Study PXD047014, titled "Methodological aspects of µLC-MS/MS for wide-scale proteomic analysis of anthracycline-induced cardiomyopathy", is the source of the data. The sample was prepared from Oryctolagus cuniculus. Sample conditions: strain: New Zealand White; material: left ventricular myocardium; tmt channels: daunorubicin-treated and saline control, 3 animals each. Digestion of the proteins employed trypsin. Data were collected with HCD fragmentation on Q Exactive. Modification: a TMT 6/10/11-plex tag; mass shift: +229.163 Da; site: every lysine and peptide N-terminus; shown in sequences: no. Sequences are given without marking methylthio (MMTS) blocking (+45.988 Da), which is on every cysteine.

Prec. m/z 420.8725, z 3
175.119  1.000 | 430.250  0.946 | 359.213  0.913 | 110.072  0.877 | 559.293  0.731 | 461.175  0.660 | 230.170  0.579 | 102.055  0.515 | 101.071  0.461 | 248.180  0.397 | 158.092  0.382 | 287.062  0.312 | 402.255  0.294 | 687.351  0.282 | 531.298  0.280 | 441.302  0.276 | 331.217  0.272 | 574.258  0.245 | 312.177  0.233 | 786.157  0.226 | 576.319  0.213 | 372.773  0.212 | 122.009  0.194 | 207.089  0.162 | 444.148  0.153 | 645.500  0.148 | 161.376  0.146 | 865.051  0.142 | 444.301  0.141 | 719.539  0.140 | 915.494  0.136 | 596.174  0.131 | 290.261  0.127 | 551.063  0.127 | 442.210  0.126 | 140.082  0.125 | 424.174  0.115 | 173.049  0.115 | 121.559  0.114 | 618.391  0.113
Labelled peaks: 101.071: imm Q, 102.055: imm E, 110.072: imm H, 158.092: y1-NH3, 175.119: y1, 230.170: cleaved tag, 287.062: int. CH, 312.177: y2, 331.217: a1, 359.213: b1, 402.255: a2, 430.250: b2, 444.148: y3-NH3, 461.175: y3, 531.298: a3, 559.293: b3, 574.258: y4, 687.351: b4
Proposed sequence: EAEQLCHR
How sure: confident
Formula: C48[13C]4H86N15[15N]O16S2 | Monoisotopic mass: 1259.5954 Da | Error: +0.2 ppm | Share of listed intensity explained: 72% | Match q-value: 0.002 | Protein: DEP domain-containing mTOR-interacting protein (DEPTOR, A0A5F9DDJ3) | Position in protein: 274-281 | Species: Oryctolagus cuniculus | Precursor neutral mass: 1259.596 Da